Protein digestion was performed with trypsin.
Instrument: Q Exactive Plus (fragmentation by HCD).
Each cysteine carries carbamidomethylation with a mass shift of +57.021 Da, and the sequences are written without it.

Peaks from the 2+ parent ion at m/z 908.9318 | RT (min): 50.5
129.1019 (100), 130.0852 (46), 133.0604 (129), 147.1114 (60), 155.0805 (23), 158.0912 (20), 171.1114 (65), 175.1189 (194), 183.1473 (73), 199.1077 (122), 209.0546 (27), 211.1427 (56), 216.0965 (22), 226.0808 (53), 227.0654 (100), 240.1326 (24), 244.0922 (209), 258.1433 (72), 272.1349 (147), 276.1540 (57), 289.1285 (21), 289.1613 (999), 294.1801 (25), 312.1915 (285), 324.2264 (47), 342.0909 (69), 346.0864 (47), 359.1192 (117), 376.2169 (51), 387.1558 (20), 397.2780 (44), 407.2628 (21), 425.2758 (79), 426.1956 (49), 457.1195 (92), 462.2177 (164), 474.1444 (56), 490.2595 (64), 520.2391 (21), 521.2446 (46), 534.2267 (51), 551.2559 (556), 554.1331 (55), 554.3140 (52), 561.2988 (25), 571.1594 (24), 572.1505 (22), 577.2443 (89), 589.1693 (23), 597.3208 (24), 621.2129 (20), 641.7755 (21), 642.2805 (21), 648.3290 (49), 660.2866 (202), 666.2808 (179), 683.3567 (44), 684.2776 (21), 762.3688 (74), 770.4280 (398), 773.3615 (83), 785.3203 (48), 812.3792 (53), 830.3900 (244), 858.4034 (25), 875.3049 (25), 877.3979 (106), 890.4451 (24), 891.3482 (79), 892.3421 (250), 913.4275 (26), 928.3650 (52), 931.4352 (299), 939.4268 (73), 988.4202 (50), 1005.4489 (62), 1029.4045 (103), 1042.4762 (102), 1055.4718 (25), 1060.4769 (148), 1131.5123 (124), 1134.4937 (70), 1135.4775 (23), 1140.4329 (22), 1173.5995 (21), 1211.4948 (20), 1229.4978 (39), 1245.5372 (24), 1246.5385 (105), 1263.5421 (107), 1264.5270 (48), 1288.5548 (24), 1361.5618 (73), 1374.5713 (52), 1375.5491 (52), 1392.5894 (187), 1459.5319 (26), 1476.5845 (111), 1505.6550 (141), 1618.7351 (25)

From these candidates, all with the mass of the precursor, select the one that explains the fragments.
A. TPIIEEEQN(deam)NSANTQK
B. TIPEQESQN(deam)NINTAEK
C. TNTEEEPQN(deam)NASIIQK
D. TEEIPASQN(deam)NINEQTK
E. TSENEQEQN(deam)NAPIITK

Option A: TPIIEEEQN(deam)NSANTQK. Matched b and y fragment ions: 20 for A, 6 for B, 4 for C, 3 for D and 2 for E.

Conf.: 95%
Assignments: {"129.1019": "y1-H2O", "130.0852": "y1-NH3", "147.1114": "y1", "171.1114": "a2", "199.1077": "b2", "258.1433": "y2-NH3", "294.1801": "b3-H2O", "312.1915": "b3", "324.2264": "internal PII", "376.2169": "y3", "397.2780": "a4", "407.2628": "b4-H2O", "425.2758": "b4", "490.2595": "y4", "554.3140": "b5", "561.2988": "y5", "648.3290": "y6", "683.3567": "b6", "762.3688": "y7", "858.4034": "y15^2+", "877.3979": "y8", "988.4202": "y9-NH3", "1005.4489": "y9", "1055.4718": "b9", "1134.4937": "y10", "1245.5372": "y11-H2O", "1246.5385": "y11-NH3", "1263.5421": "y11", "1374.5713": "y12-H2O", "1375.5491": "y12-NH3", "1392.5894": "y12", "1505.6550": "y13", "1618.7351": "y14"}